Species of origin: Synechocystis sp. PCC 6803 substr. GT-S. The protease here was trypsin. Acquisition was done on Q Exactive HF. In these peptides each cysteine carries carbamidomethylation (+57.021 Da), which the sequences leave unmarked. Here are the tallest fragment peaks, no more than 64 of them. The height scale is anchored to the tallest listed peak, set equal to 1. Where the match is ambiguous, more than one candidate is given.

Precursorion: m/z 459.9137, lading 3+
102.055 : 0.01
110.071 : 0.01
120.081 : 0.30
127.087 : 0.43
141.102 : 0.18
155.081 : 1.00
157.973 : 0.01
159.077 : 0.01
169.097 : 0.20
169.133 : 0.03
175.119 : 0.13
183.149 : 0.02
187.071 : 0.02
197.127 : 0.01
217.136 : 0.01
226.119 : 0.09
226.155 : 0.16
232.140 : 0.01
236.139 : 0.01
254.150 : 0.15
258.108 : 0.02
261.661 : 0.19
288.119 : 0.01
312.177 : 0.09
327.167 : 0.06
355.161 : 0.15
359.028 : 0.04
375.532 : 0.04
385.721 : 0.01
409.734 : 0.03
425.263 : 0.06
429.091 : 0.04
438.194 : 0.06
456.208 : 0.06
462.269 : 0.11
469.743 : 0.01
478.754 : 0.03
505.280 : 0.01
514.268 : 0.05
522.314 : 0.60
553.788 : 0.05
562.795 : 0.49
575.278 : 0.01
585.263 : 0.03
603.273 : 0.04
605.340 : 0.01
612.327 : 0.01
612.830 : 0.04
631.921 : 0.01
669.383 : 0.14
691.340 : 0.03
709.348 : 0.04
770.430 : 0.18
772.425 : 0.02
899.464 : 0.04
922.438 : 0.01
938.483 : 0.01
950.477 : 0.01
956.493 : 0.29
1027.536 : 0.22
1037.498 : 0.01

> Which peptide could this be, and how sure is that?
* GPVPAGETFPIHR [99%]

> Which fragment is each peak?
102.055 is imm. E, 110.071 is imm. H, 120.081 is imm. F, 127.087 is a2, 141.102 is internal PA-CO, 155.081 is b2, 159.077 is internal GE-CO, 169.097 is internal PA, 169.133 is internal PV-CO, 175.119 is y1, 187.071 is internal GE, 197.127 is internal PV, 226.119 is internal PAG, 226.155 is a3, 236.139 is b3-H2O, 254.150 is b3, 258.108 is internal AGE, 261.661 is y4^2, 288.119 is internal GET, 312.177 is y2, 355.161 is internal PAGE, 375.532 is y10^3, 385.721 is y6^2, 425.263 is y3, 456.208 is internal PAGET, 469.743 is y8-H2O^2, 478.754 is y8^2, 514.268 is y9^2, 522.314 is y4, 553.788 is y10-H2O^2, 562.795 is y10^2, 603.273 is internal PAGETF, 612.327 is y11^2, 669.383 is y5, 691.340 is b8-H2O, 709.348 is b8, 770.430 is y6, 899.464 is y7, 938.483 is y8-H2O, 956.493 is y8, 1027.536 is y9